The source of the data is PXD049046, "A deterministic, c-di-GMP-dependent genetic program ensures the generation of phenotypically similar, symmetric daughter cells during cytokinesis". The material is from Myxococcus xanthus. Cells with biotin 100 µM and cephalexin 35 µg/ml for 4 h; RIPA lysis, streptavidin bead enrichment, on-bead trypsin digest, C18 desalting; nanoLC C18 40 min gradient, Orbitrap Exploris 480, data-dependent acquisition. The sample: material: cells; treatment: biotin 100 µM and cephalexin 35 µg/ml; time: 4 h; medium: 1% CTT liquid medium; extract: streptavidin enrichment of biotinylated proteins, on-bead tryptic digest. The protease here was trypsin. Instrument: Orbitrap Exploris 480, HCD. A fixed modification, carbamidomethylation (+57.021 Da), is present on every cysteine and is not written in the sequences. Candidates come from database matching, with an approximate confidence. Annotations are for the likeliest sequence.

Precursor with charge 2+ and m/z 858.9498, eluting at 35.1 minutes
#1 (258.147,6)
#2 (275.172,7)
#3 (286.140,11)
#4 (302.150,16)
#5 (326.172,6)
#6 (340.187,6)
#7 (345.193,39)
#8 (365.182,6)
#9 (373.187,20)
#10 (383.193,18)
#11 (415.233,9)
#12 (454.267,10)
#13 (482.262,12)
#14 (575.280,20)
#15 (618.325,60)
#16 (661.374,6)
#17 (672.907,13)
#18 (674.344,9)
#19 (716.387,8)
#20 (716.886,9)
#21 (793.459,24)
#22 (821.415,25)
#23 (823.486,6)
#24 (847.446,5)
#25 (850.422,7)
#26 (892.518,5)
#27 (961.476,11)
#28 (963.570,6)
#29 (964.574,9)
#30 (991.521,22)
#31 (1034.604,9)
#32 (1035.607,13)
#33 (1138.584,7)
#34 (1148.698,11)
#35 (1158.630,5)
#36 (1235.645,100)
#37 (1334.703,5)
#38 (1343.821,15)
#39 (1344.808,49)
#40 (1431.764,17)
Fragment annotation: y2 +QK (275.172), y5 +GQD (575.280), y6 +V (674.344), y7 +F (821.415), y9 +GI (991.521), y10 +F (1138.584), y11 +P (1235.645), y11++ (618.325), y12 +V (1334.703), y13 +P (1431.764), y13++ (716.387), b3 +EGV (286.140), b4 +P (383.193), b5 +V (482.262), b4-H2O (365.182), a3 (258.147), a5 (454.267), internal-PFG (302.150), internal-PFGI (415.233), internal-PFGIFV (661.374), y13++ isotope (716.886)
Best hit: EGVPVPFGIFVGQDQK
Match confidence: 99%
Calculated monoisotopic mass: 1715.8883 Da | Bond coverage: 9 of 15 | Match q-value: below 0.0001
Probably mixed in: APGFPVLAAVPHIIEGK, charge 2, m/z 858.49; its peaks: b4 (373.187), y7 (793.459), y9 (963.570), y10 (1034.604)